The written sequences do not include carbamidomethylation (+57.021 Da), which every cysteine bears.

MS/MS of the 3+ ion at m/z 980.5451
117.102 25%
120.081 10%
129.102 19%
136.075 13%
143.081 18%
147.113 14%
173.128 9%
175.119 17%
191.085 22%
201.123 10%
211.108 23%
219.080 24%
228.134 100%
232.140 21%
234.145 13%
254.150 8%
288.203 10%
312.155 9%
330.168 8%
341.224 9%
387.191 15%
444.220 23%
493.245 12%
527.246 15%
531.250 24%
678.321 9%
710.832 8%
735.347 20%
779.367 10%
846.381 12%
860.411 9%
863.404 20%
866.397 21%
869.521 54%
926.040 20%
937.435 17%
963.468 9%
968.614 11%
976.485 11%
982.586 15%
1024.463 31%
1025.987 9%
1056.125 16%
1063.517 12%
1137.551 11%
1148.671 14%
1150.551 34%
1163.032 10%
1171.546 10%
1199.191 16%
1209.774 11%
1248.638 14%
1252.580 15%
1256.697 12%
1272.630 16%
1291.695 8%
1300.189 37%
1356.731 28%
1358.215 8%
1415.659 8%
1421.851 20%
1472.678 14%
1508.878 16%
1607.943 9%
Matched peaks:
| m/z | ion |
|---|---|
| 175.119 | y1 +R |
| 288.203 | y2 +I |
| 869.521 | y7 |
| 1209.774 | y10 +KIV |
| 1421.851 | y12 +PD |
| 1508.878 | y13 +S |
| 1607.943 | y14 +V |
| 926.040 | y17(2+) +GSV |
| 982.586 | y18(2+) +L |
| 1056.125 | y19(2+) +F |
| 1148.671 | y21(2+) +GQ |
| 1199.191 | y22(2+) +T |
| 1256.697 | y23(2+) +D |
| 1300.189 | y24(2+) +S |
| 1356.731 | y25(2+) +I |
| 228.134 | b2 +VQ |
| 341.224 | b3 +I |
| 976.485 | b9 |
| 1291.695 | y24-17(2+) |
| 211.108 | b2-17 |
| 173.128 | int(IS-28) |
| 201.123 | int(IS) |
| 120.081 | imm. F |
Suggested sequence: VQISDTGQFLGSVVSPDKIVPQKVEIR
Certainty: very strong
Chemical formula: C131H219N35O41
Monoisotopic mass: 2938.6128 Da
Matched intensity: 43%
Backbone bonds with an ion: 15 of 26
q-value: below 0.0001
Observed mass: 2938.613 Da
Residues the ladder does not order: V1-Q2, G7-Q8, G11-V13, P16-D17, K18-V20, P21-E25
Likely also present: SMIGEPTNFVHTAHVGSGDLFSGMNSVSSIQNQMQSK, charge 4, m/z 981.46; its peaks: y1 147.113, b2 219.080, y2 234.145, y4 493.245, y6 735.347, y7 863.404, y9 1063.517, y10 1150.551

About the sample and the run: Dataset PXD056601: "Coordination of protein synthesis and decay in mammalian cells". Species of origin: Mus musculus. FASP digestion (TCEP reduction, iodoacetamide alkylation, trypsin/LysC), C18 StageTip desalting; nanoLC on 50 cm C18 column, 150 min gradient, Orbitrap Exploris 480, data-dependent HCD acquisition, label-free quantification. Proteolysis: trypsin. The instrument in this experiment was Orbitrap Exploris 480; ions were fragmented by HCD.